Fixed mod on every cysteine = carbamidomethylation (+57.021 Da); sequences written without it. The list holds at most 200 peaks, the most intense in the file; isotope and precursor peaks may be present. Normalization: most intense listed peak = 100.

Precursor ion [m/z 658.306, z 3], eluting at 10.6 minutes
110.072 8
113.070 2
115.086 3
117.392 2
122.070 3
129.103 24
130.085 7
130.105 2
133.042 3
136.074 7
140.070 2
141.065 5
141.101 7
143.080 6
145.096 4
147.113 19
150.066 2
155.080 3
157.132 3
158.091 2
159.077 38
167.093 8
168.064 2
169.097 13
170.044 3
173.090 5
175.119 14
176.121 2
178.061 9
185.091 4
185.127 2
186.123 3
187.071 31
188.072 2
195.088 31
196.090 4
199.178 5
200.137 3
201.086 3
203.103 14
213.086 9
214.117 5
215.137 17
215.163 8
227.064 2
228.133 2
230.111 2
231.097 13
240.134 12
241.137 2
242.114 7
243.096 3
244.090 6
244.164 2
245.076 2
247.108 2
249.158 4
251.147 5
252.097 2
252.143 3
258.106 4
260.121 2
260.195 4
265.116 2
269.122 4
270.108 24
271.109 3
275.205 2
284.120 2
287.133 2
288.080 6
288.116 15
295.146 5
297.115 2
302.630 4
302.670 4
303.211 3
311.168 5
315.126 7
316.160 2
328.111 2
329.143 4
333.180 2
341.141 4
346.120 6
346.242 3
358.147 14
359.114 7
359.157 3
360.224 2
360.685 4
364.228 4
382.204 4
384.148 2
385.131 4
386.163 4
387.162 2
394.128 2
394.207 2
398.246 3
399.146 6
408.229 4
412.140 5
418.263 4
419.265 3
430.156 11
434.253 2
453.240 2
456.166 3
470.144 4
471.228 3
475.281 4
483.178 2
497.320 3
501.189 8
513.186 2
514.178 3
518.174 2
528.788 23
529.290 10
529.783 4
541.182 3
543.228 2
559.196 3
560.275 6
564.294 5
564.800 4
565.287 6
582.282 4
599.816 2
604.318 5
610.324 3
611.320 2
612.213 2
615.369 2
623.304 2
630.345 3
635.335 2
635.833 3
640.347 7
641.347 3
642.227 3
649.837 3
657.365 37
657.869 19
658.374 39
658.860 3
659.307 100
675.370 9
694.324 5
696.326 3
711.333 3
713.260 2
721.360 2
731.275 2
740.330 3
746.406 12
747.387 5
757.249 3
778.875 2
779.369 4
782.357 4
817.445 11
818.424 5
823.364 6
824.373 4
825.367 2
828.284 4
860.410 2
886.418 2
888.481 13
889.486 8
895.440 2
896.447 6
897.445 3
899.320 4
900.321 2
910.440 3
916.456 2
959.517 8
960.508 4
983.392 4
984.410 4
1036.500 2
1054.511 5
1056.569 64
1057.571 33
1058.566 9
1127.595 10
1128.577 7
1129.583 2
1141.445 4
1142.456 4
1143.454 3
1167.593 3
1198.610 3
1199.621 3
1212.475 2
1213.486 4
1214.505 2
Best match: DATEDGDAAAPAAAAAEEAKK - secure, 99%
Bonds covered: 18 of 20
Organism: Brachypodium distachyon
Observed mass: 1971.896 Da
Order not shown by the fragments: D1-A2, G6-D7
Interpreted peaks: 147.113 [y1] | 275.205 [y2] | 346.242 [y3] | 475.281 [y4] | 604.318 [y5] | 302.670 [y5^2+] | 675.370 [y6] | 746.406 [y7] | 817.445 [y8] | 888.481 [y9] | 959.517 [y10] | 1056.569 [y11] | 528.788 [y11^2+] | 1127.595 [y12] | 599.816 [y13^2+] | 635.335 [y14^2+] | 721.360 [y16^2+] | 778.875 [y17^2+] | 187.071 [b2] | 288.116 [b3] | 129.103 [y1-H2O] | 130.085 [y1-NH3] | 270.108 [b3-H2O] | 399.146 [b4-H2O] | 514.178 [b5-H2O] | 159.077 [a2] | 260.121 [a3] | 214.117 [int(AAA)] | 240.134 [int(AAP)] | 258.106 [int(DAA)] | 288.080 [int(DGD)] | 130.105 [y1-H2O isotope] | 188.072 [b2 isotope] | 241.137 [int(AAP) isotope] | 271.109 [b3-H2O isotope] | 529.290 [y11^2+ isotope] | 889.486 [y9 isotope] | 1057.571 [y11 isotope] | 1058.566 [y11 2nd isotope]

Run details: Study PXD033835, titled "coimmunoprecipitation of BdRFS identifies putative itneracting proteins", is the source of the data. Sample: Brachypodium distachyon. Co-IP eluates run briefly on 12.5% SDS-PAGE, excised as single band, reduced, alkylated, in-gel trypsin digested; nanoLC on C18 PepMap 25 cm, 30 min gradient; Q Exactive HF-X top-15 DDA with HCD. Sample details: material: leaf; health: healthy; extract: co-immunoprecipitation eluate, in-gel trypsin digest. Protein digestion was performed with trypsin. Acquired with HCD fragmentation.